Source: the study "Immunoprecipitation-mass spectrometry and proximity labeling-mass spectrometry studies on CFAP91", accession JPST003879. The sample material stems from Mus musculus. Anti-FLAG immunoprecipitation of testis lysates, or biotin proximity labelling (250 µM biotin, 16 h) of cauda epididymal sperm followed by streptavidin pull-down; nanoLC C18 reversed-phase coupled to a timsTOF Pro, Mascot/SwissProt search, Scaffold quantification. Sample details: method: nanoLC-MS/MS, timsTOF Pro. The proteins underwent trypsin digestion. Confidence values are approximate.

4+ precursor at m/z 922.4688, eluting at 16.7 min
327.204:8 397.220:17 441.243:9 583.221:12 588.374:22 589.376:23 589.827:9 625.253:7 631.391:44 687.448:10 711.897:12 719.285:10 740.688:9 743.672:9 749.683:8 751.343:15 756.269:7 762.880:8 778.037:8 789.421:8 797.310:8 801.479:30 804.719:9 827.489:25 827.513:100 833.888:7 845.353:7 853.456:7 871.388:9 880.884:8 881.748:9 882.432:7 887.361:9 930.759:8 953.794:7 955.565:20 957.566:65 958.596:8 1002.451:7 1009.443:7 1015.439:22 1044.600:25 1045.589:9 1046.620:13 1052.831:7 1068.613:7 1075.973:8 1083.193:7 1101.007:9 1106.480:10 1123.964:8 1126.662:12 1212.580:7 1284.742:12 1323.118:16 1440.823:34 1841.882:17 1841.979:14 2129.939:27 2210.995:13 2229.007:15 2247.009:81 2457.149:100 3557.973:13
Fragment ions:
  588.374 y6
  687.448 y7
  801.479 y8
  957.566 y10
  1044.600 y11
  1440.823 y14
  327.204 b3
  441.243 b4
  2247.009 b21
  749.683 b21^3
  2457.149 b23
  881.748 b24^3
  711.897 y14-H2O^2
  2129.939 b20-H2O
  2229.007 b21-H2O
  397.220 int(PIW)
Interpretation: (+57.02)-LGVNPTSC(+57.02)HGWVLGEHGDSSVPIWSGVNVAGVTLK, 40% or another sequence or form, 60%
Neutral mass: 3685.846 Da